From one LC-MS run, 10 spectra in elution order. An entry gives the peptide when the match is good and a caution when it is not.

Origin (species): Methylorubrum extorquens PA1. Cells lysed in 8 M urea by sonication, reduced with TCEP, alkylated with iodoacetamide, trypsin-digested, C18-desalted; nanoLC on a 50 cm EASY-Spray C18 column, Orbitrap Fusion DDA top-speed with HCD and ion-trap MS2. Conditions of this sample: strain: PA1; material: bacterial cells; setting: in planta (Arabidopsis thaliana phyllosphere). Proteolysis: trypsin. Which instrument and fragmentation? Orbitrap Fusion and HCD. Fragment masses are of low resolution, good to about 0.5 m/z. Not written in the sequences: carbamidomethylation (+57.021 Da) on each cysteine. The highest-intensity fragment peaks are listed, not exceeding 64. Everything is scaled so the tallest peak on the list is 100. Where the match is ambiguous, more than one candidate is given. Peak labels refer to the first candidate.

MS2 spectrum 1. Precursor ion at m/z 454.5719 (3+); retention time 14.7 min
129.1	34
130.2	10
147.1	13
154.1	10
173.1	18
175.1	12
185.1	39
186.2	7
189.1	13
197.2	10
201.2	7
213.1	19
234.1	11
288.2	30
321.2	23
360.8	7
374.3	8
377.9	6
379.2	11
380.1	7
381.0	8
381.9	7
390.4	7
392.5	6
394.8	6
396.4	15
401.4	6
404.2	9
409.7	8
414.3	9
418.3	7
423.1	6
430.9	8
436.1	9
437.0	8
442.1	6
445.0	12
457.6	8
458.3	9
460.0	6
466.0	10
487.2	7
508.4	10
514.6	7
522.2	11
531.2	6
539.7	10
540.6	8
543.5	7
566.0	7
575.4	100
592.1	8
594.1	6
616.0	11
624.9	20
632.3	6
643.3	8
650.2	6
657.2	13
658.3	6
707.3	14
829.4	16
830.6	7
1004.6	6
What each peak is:
575.4: y12^2
185.1: a2
129.1: y1-H2O
321.2: y3
624.9: y13^2
213.1: b2
147.1: y1
234.1: y2
539.7: y11^2
436.1: y4
Best hit: IVASGGRIDGDSSK
P(correct): 98%
Mods: none
Theoretical neutral mass: 1360.6947 Da
Share of listed intensity explained: 36%

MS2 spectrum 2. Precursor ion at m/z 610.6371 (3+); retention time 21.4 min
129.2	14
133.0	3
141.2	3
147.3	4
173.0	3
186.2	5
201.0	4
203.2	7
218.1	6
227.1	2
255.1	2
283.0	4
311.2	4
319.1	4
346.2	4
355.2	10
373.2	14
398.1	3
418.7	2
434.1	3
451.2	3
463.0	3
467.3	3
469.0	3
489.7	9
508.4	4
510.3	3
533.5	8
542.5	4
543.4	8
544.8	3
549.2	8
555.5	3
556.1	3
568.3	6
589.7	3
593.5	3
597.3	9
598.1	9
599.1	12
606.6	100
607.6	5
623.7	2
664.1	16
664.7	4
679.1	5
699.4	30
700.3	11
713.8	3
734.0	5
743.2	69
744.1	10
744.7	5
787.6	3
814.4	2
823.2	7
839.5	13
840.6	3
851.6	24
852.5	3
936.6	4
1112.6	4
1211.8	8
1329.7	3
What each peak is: -
Best hit: no confident match

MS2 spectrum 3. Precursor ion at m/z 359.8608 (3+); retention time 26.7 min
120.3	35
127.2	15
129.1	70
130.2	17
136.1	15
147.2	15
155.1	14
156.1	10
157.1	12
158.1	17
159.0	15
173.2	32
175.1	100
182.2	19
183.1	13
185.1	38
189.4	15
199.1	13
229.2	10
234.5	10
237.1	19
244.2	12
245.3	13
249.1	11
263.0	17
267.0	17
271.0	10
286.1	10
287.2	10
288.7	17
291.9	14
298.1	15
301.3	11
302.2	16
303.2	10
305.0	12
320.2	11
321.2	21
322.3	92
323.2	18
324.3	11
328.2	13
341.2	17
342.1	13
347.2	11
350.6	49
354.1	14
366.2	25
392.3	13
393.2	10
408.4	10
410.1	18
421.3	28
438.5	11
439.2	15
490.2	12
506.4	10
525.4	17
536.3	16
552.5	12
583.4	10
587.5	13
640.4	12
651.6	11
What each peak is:
175.1: y1
322.3: y2
120.3: Imm-F
421.3: y3
536.3: y4
328.2: b3
Best hit: QAKVDDVFR
P(correct): 95%
Mods: none
Theoretical neutral mass: 1076.5615 Da
Share of listed intensity explained: 23%

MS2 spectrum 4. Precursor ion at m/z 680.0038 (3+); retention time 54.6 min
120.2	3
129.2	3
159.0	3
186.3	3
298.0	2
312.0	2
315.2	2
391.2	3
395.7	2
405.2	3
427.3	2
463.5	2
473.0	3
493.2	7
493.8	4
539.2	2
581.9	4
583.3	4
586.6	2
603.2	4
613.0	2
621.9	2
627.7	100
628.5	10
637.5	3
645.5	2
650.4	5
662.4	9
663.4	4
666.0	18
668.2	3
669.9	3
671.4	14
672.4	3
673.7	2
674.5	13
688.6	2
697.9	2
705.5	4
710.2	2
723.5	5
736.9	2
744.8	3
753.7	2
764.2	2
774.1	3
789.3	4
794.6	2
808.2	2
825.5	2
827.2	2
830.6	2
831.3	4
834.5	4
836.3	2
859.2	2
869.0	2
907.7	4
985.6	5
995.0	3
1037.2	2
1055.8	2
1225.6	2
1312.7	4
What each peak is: -
Best hit: not identified

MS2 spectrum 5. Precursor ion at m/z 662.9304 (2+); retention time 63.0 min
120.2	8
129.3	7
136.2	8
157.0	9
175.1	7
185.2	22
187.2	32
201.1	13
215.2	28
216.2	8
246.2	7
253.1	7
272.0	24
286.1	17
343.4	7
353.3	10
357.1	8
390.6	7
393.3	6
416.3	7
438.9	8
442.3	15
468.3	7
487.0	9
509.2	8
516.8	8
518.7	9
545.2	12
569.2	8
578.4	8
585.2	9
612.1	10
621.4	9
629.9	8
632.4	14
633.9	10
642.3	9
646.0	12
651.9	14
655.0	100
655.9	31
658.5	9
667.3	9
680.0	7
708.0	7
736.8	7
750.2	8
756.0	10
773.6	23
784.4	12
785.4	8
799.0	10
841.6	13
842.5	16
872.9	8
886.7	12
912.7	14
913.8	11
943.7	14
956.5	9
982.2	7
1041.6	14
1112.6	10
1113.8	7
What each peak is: -
Best hit: unidentified

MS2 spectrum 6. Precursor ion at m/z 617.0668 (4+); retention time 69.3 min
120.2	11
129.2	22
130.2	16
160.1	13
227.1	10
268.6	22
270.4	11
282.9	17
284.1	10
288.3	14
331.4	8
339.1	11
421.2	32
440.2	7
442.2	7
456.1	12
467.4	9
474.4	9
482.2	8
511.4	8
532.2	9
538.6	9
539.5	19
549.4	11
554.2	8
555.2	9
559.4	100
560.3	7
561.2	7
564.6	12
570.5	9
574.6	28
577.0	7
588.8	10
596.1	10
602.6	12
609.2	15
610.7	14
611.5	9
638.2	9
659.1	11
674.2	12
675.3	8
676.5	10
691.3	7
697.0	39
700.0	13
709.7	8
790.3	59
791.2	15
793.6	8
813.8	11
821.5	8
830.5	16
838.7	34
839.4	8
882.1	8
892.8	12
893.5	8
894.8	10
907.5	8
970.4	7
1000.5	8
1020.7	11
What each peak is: -
Best hit: no reliable match

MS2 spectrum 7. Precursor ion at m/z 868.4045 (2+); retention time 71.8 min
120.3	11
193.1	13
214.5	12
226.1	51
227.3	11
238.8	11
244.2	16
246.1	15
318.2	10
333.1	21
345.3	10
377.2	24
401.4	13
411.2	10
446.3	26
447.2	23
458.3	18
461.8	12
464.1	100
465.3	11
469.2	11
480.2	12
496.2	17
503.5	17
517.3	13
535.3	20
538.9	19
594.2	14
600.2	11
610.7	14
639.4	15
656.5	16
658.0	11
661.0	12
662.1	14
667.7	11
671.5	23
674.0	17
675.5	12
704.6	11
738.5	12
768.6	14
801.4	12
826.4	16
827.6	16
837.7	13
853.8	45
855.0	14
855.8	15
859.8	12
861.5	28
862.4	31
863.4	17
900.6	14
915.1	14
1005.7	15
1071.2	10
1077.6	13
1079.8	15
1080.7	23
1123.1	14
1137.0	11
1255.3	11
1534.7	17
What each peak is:
464.1: y4
446.3: y4-H2O
535.3: y5
1534.7: y14-NH3
900.6: y8
517.3: b5
465.3: y4 iso1
345.3: b3
Best hit: AICATYGVTYTAPQGY
P(correct): 85%
Mods: only the fixed ones
Theoretical neutral mass: 1734.7923 Da
Share of listed intensity explained: 19%

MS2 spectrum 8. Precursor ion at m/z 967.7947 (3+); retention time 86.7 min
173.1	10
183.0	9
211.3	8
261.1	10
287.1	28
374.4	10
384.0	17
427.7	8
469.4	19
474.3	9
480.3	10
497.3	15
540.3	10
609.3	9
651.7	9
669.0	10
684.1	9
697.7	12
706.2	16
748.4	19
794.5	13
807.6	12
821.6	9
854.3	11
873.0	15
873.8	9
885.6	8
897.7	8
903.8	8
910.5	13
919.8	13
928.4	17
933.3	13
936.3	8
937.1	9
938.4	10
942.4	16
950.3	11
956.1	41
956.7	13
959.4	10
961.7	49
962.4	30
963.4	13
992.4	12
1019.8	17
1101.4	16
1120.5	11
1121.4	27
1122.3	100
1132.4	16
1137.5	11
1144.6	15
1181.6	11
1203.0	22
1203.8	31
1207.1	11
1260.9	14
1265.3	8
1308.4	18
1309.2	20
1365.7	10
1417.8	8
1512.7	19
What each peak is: -
Best hit: none found

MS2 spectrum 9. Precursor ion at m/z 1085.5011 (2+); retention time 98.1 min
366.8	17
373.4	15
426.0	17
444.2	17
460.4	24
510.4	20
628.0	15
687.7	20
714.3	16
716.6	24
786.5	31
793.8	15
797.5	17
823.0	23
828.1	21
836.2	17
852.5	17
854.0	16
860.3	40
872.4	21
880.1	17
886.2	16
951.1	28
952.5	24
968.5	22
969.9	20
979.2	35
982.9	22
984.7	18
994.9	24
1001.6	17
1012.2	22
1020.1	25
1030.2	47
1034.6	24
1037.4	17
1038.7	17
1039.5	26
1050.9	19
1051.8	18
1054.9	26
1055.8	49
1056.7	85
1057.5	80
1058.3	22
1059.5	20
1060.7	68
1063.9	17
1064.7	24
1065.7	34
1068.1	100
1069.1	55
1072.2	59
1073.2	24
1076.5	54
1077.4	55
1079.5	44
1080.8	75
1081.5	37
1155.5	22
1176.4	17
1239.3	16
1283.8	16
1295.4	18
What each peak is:
1056.7: y10
1077.4: parent-NH3^2
1076.5: parent-H2O^2
1039.5: y10-NH3
460.4: b4
1001.6: b8
444.2: y4
373.4: y3
Best hit: NDDDWLELIPDEAAEAPTR
P(correct): 30%

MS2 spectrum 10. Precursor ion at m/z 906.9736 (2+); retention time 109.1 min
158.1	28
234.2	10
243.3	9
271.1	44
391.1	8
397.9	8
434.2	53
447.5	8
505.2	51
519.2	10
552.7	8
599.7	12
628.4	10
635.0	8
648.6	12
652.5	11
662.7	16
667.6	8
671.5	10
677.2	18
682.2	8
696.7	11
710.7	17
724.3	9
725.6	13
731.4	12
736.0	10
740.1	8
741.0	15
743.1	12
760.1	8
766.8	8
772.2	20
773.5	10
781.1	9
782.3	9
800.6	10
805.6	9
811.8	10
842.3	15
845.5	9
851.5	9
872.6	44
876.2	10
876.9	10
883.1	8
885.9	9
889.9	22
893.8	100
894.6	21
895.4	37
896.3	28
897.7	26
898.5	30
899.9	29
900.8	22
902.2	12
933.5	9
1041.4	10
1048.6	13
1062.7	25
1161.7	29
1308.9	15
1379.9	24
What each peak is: -
Best hit: unidentified